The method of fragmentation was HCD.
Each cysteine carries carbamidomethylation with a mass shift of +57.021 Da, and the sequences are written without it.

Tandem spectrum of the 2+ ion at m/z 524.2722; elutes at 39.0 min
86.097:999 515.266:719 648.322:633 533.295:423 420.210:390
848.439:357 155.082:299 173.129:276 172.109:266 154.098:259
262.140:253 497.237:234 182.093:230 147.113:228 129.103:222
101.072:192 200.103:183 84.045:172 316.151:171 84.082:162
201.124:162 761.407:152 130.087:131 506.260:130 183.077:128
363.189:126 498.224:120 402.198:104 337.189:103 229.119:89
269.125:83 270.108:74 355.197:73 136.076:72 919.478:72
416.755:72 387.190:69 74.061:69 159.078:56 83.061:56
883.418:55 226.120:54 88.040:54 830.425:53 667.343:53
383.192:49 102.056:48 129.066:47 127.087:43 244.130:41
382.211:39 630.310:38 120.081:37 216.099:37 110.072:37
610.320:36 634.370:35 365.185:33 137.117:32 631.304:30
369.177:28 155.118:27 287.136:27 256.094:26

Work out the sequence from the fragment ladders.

Since the precursor at m/z 524.2722 has charge 2+, its neutral mass is 1046.530 Da.

For the y series, read from the C-terminus and start from water plus a proton (19.018):
y1 147.113: +128.095 = K
y2 262.140: +115.027 = D
y3 363.189: +101.049 = T
y4 420.210: +57.021 = G
y5 533.295: +113.085 = L/I
y6 648.322: +115.027 = D
y7 761.407: +113.085 = L/I
y8 848.439: +87.032 = S
y9 919.478: +71.039 = A
Interval from the last y ion to the full peptide (MH+): 128.06 = Q

b ions, from the N-terminus, starting at a proton (1.007):
b2 200.103: +199.096 = a gap, perhaps A + Q
b3 287.136: +87.033 = S

Calculated mass 1046.524 Da; matched peptide QASLDLGTDK. Caveat: nothing in these steps tells L from I.

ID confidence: 99%
Identified fragments:
  74.061 immonium T
  84.045 immonium Q-NH3
  84.082 immonium K-NH3
  86.097 immonium L/I
  88.040 immonium D
  101.072 a(1)
  129.103 y(1)-H2O
  130.087 y(1)-NH3
  147.113 y(1)
  159.078 int AS
  172.109 a(2)
  173.129 int SL-CO
  182.093 b(2)-H2O
  183.077 b(2)-NH3
  200.103 b(2)
  201.124 int SL
  229.119 int LD
  244.130 y(2)-H2O
  262.140 y(2)
  269.125 b(3)-H2O
  270.108 b(3)-NH3
  287.136 b(3)
  316.151 y(6)-NH3++
  363.189 y(3)
  382.211 b(4)-H2O
  383.192 b(4)-NH3
  387.190 int ASLD
  402.198 y(4)-H2O
  420.210 y(4)
  497.237 b(5)-H2O
  498.224 b(5)-NH3
  515.266 precursor-H2O++
  533.295 y(5)
  610.320 b(6)-H2O
  630.310 y(6)-H2O
  648.322 y(6)
  667.343 b(7)-H2O
  761.407 y(7)
  830.425 y(8)-H2O
  848.439 y(8)
  883.418 b(9)-H2O
  919.478 y(9)